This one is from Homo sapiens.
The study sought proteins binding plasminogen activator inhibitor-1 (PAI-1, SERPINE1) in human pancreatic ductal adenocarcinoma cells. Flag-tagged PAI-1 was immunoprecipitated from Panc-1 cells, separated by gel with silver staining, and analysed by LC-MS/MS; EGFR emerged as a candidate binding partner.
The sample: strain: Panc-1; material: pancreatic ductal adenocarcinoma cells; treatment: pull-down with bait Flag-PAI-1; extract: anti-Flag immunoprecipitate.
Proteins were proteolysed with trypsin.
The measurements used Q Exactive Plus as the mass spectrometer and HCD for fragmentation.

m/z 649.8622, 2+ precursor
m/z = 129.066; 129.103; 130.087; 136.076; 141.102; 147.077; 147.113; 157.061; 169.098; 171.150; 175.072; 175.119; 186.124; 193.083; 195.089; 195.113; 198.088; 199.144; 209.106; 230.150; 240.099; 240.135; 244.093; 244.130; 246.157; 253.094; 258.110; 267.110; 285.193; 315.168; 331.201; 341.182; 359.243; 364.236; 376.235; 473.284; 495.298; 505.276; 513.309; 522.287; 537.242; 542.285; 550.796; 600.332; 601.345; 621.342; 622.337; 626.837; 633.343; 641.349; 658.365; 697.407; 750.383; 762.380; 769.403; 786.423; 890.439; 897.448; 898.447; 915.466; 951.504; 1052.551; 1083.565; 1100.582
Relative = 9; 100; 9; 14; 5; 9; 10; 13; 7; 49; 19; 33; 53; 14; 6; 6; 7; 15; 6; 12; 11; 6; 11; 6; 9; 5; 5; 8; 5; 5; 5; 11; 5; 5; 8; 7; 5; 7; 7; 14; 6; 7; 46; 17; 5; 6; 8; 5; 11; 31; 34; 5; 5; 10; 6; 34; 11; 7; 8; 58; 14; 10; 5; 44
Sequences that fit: {"VVGKEQGQNLAR": 0.99}
Chemical formula: C54H95N19O18; Explained intensity: 57%; Measured neutral mass: 1297.710 Da
Ions assigned: 915.466 is y8; 186.124 is GK internal; 171.150 is a2; 550.796 is y10^2+; 1100.582 is y10; 658.365 is y6; 786.423 is y7; 175.119 is y1; 641.349 is precursor-NH3^2+; 600.332 is y11^2+; 199.144 is b2; 522.287 is y9^2+; 240.099 is EQ-H2O internal; 341.182 is b7-NH3^2+; 246.157 is y2; 898.447 is y8-NH3; 897.448 is y8-H2O; 513.309 is b5; 473.284 is y4; 542.285 is y10-NH3^2+; 769.403 is y7-NH3; 601.345 is y5; 315.168 is GKE internal; 258.110 is EQ internal; 285.193 is VGK internal; 1083.565 is y10-NH3; 495.298 is b5-H2O; 359.243 is y3